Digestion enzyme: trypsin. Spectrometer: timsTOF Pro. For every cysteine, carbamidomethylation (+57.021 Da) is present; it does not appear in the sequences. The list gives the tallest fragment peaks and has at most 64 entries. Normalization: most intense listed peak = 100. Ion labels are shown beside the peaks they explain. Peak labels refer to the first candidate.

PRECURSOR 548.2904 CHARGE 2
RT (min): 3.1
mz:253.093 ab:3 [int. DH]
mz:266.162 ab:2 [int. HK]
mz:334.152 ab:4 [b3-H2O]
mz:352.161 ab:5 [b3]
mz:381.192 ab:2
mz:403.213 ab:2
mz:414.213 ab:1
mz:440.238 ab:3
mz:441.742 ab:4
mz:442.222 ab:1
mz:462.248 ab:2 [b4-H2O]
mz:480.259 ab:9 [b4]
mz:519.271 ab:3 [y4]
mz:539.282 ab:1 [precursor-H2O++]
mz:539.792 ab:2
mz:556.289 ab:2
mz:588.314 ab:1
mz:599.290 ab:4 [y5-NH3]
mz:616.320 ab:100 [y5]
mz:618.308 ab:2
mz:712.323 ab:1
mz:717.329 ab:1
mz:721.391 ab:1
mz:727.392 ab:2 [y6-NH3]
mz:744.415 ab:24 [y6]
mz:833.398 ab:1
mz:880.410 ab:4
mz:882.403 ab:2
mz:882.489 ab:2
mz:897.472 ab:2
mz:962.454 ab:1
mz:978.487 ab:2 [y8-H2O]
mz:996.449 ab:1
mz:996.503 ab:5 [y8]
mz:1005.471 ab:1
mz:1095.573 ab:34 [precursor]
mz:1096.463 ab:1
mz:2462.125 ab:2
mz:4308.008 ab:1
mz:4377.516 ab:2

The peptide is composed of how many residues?
Number of residues: 9.

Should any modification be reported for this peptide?
No reportable modification.

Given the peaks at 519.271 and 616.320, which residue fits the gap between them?
A difference of 97.049 is observed; it matches proline (P), residue mass 97.053.

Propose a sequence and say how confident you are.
{"VDHKPSAWR": "firm"}

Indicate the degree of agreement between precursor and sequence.
m/z (calc) = 548.2883; error = +3.8 ppm.

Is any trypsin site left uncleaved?
None.

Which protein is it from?
Uncharacterized protein (EDS130_LOCUS14997, A0A814H0B6, Adineta ricciae), residues 74 to 82; it is shared, with other genes numbering 2.

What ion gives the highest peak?
The signal at m/z 616.320 is annotated y5: the last 5 residues (PSAWR), charge 1+.